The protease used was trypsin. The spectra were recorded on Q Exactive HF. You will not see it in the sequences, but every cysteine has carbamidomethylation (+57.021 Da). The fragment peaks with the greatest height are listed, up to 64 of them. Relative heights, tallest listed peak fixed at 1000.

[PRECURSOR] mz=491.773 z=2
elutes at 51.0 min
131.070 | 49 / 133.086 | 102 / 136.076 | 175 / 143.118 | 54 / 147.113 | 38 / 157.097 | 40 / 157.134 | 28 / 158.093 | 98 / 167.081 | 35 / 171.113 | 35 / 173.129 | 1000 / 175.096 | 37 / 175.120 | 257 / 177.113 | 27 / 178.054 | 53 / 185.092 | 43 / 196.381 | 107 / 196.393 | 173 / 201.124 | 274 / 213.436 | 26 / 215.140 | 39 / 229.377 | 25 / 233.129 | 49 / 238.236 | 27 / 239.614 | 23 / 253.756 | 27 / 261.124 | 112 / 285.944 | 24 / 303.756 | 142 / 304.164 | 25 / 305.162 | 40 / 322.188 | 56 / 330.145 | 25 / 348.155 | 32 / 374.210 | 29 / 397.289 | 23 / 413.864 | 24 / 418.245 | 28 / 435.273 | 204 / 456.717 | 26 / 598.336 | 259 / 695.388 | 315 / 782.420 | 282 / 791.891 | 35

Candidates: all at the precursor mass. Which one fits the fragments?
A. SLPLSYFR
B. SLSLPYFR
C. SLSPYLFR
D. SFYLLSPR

Choice C, SLSPYLFR.

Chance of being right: 99%
Peaks accounted for:
mz,ion
136.076,Y immonium
157.097,internal-SP-CO
158.093,y1-NH3
167.081,internal-SP-H2O
173.129,a2
175.120,y1
185.092,internal-SP
201.124,b2
233.129,internal-PY-CO
261.124,internal-PY
305.162,y2-NH3
322.188,y2
330.145,internal-SPY-H2O
348.155,internal-SPY
374.210,internal-PYL
418.245,y3-NH3
435.273,y3
598.336,y4
695.388,y5
782.420,y6